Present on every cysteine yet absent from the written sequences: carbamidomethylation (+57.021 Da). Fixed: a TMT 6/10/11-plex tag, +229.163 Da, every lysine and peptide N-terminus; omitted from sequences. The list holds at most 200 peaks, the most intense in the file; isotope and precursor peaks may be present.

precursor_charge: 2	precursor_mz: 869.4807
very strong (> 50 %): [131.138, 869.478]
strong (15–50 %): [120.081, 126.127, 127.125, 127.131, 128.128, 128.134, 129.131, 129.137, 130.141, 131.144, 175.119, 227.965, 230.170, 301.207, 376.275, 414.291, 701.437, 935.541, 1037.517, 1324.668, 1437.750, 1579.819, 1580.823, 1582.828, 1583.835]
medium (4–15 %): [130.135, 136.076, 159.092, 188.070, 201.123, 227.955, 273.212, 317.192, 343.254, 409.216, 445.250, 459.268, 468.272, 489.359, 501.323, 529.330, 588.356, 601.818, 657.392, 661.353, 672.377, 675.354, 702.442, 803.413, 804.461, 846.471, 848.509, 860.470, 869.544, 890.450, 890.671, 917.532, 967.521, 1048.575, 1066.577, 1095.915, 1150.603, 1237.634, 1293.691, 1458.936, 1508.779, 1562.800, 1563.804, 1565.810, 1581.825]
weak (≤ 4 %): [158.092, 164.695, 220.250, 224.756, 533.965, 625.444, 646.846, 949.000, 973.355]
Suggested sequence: ALSSLFSMLNQAAR
Confidence: confident
Elemental formula: C73[13C]4H129N20[15N]O22S
Precursor mass error: +1.3 ppm
Share of listed intensity explained: 68%
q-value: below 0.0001
Order not fixed by the main ion series: L9-N10
Fragment annotation: 120.081 (Imm-F), 126.127 (reporter), 127.125 (reporter), 127.131 (reporter), 128.128 (reporter), 128.134 (reporter), 129.131 (reporter), 129.137 (reporter), 130.135 (reporter), 130.141 (reporter), 131.138 (reporter), 131.144 (reporter), 158.092 (y1-NH3), 175.119 (y1), 201.123 (internal-LS), 230.170 (cleaved tag), 273.212 (a1), 301.207 (b1), 317.192 (y3), 414.291 (b2), 445.250 (y4), 501.323 (b3), 588.356 (b4), 672.377 (y6), 701.437 (b5), 702.442 (b5 isotope), 803.413 (y7), 848.509 (b6), 860.470 (prec-H2O^2), 869.478 (prec^2), 890.450 (y8), 917.532 (b7-H2O), 935.541 (b7), 1037.517 (y9), 1048.575 (b8-H2O), 1066.577 (b8), 1150.603 (y10), 1237.634 (y11), 1324.668 (y12), 1437.750 (y13)

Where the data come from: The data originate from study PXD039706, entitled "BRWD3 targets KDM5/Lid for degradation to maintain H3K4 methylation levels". Taxon: Drosophila melanogaster. Conditions of this sample: material: embryos; time: 18-24 h after egg laying; extract: anti-HA immunoprecipitation; mixed conditions: BRWD3-HA IP and Oregon-R control IP, 3 replicates each. enzyme=trypsin. Fragmentation: HCD; instrument: Orbitrap Fusion.